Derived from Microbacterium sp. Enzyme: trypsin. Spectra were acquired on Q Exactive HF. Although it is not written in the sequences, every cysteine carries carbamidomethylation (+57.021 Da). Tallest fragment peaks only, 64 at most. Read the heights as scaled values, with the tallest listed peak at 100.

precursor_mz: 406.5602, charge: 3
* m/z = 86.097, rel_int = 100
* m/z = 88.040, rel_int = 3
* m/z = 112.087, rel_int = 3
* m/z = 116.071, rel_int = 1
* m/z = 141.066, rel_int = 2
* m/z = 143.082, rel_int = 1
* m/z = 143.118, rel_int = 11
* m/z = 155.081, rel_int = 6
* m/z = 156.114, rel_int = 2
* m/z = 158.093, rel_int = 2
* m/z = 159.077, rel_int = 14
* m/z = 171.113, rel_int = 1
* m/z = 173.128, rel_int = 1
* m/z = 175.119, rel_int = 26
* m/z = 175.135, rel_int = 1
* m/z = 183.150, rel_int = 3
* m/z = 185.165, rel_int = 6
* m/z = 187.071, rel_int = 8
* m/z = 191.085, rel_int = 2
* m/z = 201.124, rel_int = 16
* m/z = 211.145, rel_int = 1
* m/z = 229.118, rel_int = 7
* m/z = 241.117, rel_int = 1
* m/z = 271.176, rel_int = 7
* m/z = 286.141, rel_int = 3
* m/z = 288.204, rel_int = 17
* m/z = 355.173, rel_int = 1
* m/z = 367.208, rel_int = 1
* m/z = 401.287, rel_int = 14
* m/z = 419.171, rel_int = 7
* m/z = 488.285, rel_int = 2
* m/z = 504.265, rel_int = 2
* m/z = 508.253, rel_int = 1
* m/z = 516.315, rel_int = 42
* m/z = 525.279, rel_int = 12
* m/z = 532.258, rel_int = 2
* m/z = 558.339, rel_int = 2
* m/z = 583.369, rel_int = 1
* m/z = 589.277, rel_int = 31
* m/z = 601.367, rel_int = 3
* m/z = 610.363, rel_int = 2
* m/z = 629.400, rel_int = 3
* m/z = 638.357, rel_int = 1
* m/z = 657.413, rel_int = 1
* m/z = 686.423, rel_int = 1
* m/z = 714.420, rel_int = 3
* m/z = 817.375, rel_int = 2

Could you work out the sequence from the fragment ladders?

At charge 3+, a precursor m/z of 406.5602 gives a neutral mass of 1216.659 Da.

y ladder as read from the C-terminus, with water plus a proton (19.018) as the base:
y1 175.119: +156.101 = R
y2 288.204: +113.085 = L/I
y3 401.287: +113.083 = L/I
y4 516.315: +115.028 = D
y5 629.400: +113.085 = L/I
y6 686.423: +57.023 = G
What is left from the last y ion to MH+: 531.24 = an open gap

b-ion ladder, read starting at the N-terminus, from a single proton (1.007):
b 419.171: +418.164 = an open gap
b 532.258: +113.087 = L/I
b 589.277: +57.019 = G

These steps get as far as [418.164]LGLDLLR, leaving the gaps open. L = Leu or Ile.

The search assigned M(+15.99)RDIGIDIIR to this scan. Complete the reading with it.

M(+15.99)RD weighs 418.163, for the gap of 418.164.
Peptide mass: 1216.660 Da (calculated).

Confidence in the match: confident
Assignments: y1 = 175.119, y2 = 288.204, y3 = 401.287, y4 = 516.315, y5 = 629.400, y6 = 686.423, b3 = 419.171, b4 = 532.258, b5 = 589.277, y1-NH3 = 158.093, y2-NH3 = 271.176, b3-CH4SO = 355.173, b5-CH4SO = 525.279, b5-H2O++ = 286.141, int(IG-CO) = 143.118, int(IG) = 171.113, int(DI-CO) = 201.124, int(DI) = 229.118, imm. L/I = 86.097, imm. D = 88.040, imm. R-NH3 = 112.087